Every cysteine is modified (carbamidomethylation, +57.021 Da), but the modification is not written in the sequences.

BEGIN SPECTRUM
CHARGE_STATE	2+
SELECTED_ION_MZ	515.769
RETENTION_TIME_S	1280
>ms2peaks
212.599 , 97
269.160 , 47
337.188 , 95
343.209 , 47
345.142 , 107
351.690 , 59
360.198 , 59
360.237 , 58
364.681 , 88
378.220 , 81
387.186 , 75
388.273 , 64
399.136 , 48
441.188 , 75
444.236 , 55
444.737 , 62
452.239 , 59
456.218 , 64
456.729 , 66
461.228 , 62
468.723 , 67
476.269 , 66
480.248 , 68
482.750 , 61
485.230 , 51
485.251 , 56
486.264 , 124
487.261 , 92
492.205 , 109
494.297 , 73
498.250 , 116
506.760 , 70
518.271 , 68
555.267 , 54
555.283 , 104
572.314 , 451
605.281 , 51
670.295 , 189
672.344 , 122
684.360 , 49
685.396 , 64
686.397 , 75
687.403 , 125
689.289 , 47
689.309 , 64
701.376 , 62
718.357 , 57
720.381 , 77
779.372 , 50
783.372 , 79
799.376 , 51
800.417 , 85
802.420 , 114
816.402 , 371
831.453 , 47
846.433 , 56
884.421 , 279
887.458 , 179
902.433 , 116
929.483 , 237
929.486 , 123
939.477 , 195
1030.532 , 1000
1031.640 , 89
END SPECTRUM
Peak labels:
y7-NH3++ 456.729
b4+ 486.264
precursor-H2O++ 506.760
b5+ 672.344
y5+ 701.376
y6-NH3+ 799.376
y6+ 816.402
b7+ 884.421
y7+ 929.483
precursor+ 1030.532
Putative IDs:
1. TLDRWPDK, secure, 99%
Modifications: none | Molecular formula: C46H71N13O14 | Calculated monoisotopic mass: 1029.5243 Da | Share of listed intensity explained: 34% | Backbone bonds with an ion: 6 of 7 | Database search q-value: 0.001 | Protein: Leucine--tRNA ligase (leuS, B8GW27) | Position in protein: 208-215 | Organism: Caulobacter vibrioides | Observed mass: 1029.523 Da | Stretches of unproven order: P6-D7

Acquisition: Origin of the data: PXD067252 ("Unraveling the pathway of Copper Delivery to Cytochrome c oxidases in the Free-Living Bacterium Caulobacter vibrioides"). Organism of origin: Caulobacter vibrioides NA1000. Experimental condition: strain: NA1000; material: whole cells. For digestion, trypsin was used. For these measurements the instrument was timsTOF Pro.